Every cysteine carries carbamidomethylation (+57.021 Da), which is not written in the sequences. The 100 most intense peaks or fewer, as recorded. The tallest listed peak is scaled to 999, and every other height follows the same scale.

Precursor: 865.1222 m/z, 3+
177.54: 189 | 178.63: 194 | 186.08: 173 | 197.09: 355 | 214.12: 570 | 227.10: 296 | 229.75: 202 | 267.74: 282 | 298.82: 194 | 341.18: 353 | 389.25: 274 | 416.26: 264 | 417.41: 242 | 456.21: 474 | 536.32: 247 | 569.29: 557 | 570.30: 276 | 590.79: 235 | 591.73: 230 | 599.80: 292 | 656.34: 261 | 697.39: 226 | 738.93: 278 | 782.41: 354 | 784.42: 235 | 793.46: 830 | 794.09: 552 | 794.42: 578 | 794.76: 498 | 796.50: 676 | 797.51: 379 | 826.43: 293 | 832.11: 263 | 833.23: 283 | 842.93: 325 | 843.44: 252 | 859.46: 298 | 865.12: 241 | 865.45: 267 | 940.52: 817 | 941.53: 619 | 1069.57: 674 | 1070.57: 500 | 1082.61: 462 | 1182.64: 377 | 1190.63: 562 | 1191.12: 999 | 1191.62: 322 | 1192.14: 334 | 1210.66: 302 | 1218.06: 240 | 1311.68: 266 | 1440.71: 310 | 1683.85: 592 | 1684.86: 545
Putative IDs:
1. VNPDKDLKPESSTLEFGTVFNKK (confidence 90%)
Modifications: none | Elemental formula: C116H185N29O38 | Share of listed intensity explained: 62% | Bonds covered: 9 of 22 | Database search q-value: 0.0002 | Protein match: PKD domain containing protein (Fjoh_1410, A5FK25) | Residues: 152-174 | Protein's organism: Flavobacterium johnsoniae | Measured neutral mass: 2592.345 Da
Marked peaks: y21++ iso1 = 1191.12, y7 = 793.46, y8 = 940.52, y9 = 1069.57, y8 iso1 = 941.53, y15 = 1683.85, y21+++ iso1 = 794.42, b2 = 214.12, y21++ = 1190.63, int(PDKDL) = 569.29, y21+++ = 794.09, y15 iso1 = 1684.86, y9 iso1 = 1070.57, y21+++ iso2 = 794.76, int(PDKD) = 456.21, y10 = 1182.64, b2-NH3 = 197.09, b7 = 782.41, int(PDK) = 341.18, y21++ iso2 = 1191.62, precursor-NH3+++ = 859.46, int(PDKDL) iso1 = 570.30, y3 = 389.25, precursor+++ iso1 = 865.45, y4 = 536.32, precursor+++ = 865.12, int(PDKDLK) = 697.39

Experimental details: The origin of the sample is Flavobacterium johnsoniae UW101. The protein sample was treated with trypsin for digestion. Mass spectrometer: Orbitrap Fusion Lumos.